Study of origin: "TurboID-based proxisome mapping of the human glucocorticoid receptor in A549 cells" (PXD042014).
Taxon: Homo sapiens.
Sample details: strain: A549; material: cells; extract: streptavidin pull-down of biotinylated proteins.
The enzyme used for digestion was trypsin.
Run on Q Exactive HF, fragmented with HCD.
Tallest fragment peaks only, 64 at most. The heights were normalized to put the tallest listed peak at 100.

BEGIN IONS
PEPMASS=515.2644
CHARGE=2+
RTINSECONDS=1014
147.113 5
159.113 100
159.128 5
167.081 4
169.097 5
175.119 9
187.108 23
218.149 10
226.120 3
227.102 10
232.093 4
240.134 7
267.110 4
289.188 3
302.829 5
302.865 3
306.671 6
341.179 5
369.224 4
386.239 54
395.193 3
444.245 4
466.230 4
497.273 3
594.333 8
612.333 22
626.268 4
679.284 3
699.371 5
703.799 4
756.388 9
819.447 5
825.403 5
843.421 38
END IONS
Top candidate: SVSGSPEPAAK, near certain
Chemical formula: C43H72N12O17
Calculated mass: 1028.5138 Da
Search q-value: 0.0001
Protein: Serine/arginine repetitive matrix protein 1 (SRRM1, Q8IYB3)
Observed mass: 1028.514 Da
Matched peaks: 159.11 [a2], 386.24 [y4], 843.42 [y9], 187.11 [b2], 612.33 [y6], 227.10 [int. PE], 218.15 [y2], 756.39 [y8], 240.13 [int. PAA], 306.67 [y6²⁺], 699.37 [y7], 341.18 [y7-H2O²⁺], 825.40 [y9-H2O], 169.10 [b2-H2O], 147.11 [y1], 232.09 [int. SGS], 466.23 [int. PEPAA], 289.19 [y3], 497.27 [y5-H2O], 395.19 [int. PEPA]